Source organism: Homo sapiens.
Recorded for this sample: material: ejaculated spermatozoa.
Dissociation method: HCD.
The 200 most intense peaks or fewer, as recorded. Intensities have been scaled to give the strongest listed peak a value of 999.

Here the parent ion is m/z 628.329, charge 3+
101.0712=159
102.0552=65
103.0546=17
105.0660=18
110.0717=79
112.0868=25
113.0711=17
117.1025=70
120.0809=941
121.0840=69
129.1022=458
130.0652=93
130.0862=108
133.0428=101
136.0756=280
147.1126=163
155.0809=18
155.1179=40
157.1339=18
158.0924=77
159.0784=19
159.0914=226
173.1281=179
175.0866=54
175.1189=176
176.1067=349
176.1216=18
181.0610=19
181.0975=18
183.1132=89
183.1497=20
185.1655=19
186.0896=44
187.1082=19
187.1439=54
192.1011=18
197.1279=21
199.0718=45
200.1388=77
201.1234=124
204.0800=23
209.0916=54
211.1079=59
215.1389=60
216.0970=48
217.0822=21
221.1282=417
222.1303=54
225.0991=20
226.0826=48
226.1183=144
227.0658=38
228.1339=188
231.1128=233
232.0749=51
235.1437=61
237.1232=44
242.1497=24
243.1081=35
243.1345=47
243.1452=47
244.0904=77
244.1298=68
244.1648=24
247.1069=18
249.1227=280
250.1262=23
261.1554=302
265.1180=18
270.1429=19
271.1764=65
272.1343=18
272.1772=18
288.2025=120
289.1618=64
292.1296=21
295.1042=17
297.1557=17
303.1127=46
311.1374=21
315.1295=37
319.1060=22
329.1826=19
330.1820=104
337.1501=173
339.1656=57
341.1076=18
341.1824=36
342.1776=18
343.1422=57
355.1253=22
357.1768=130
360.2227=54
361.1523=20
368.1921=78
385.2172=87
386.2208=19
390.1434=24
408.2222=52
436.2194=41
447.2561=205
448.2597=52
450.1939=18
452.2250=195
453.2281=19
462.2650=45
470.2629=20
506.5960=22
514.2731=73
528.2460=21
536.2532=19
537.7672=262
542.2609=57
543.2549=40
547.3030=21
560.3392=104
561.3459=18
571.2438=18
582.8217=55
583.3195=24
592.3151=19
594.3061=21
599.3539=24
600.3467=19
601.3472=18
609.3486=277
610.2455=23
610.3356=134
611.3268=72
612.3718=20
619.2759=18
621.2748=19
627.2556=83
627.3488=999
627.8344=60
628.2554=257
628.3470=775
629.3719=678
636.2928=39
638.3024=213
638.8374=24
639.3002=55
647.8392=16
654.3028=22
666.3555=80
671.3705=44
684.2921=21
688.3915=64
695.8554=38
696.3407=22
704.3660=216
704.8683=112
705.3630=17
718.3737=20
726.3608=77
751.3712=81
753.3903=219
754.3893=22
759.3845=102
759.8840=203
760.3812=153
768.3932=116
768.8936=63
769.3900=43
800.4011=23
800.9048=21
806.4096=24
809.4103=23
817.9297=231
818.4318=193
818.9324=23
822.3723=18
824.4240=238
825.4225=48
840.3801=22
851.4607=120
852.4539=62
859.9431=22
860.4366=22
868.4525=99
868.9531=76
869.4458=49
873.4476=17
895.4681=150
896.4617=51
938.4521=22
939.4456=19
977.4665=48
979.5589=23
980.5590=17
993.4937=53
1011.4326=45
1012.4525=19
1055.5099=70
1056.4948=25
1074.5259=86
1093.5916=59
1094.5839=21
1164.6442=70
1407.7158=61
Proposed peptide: FTVQNEANKYQISVNK
Match confidence: 0.99
Theoretical neutral mass: 1881.9585 Da | Backbone bonds with an ion: 14 of 15 | From protein: Fibrinogen beta chain (FGB, P02675) | Protein positions: 359-374 | Taxon: Homo sapiens | Order not shown by the fragments: N5-E6
Labelled peaks:
- 101.0712: Imm-Q
- 102.0552: Imm-E
- 120.0809: Imm-F
- 121.0840: Imm-F iso1
- 129.1022: y(1)-H2O
- 130.0862: y(1)-NH3
- 136.0756: Imm-Y
- 147.1126: y(1)
- 221.1282: a(2)
- 222.1303: a(2) iso1
- 231.1128: b(2)-H2O
- 243.1452: y(2)-H2O
- 244.1298: y(2)-NH3
- 249.1227: b(2)
- 250.1262: b(2) iso1
- 261.1554: y(2)
- 315.1295: NEA internal
- 329.1826: TVQ internal
- 330.1820: b(3)-H2O
- 342.1776: VQN internal
- 360.2227: y(3)
- 447.2561: y(4)
- 448.2597: y(4) iso1
- 547.3030: y(9)^2
- 560.3392: y(5)
- 561.3459: y(5) iso1
- 582.8217: y(10)^2
- 583.3195: y(10)^2 iso1
- 671.3705: y(6)-NH3
- 688.3915: y(6)
- 695.8554: y(12)-NH3^2
- 704.3660: y(12)^2
- 704.8683: y(12)^2 iso1
- 759.3845: y(13)-H2O^2
- 759.8840: y(13)-NH3^2
- 760.3812: y(13)-NH3^2 iso1
- 768.3932: y(13)^2
- 768.8936: y(13)^2 iso1
- 769.3900: y(13)^2 iso2
- 809.4103: y(14)-NH3^2
- 817.9297: y(14)^2
- 818.4318: y(14)^2 iso1
- 818.9324: y(14)^2 iso2
- 851.4607: y(7)
- 868.4525: y(15)^2
- 868.9531: y(15)^2 iso1
- 979.5589: y(8)
- 980.5590: y(8) iso1
- 1093.5916: y(9)
- 1164.6442: y(10)
- 1407.7158: y(12)